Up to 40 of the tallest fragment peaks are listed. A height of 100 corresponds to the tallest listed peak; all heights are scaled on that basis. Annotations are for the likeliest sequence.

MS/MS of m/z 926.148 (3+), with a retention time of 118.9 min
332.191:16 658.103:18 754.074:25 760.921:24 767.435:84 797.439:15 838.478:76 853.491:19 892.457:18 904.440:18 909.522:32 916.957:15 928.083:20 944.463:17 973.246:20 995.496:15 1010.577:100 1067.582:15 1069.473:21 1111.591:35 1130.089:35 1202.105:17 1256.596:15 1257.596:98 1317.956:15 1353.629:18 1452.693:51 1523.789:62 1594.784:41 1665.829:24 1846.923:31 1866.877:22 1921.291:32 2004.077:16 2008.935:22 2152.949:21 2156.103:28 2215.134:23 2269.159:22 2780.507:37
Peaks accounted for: -
Matches: no confident match

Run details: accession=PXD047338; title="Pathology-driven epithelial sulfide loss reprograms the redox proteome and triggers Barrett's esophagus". The specimen is from Homo sapiens. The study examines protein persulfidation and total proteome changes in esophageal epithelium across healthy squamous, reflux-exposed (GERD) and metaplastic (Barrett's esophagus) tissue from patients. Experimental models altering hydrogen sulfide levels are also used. Sample conditions: material: esophageal biopsy. Protease: trypsin. Measurements were performed with timsTOF Pro 2 as the instrument.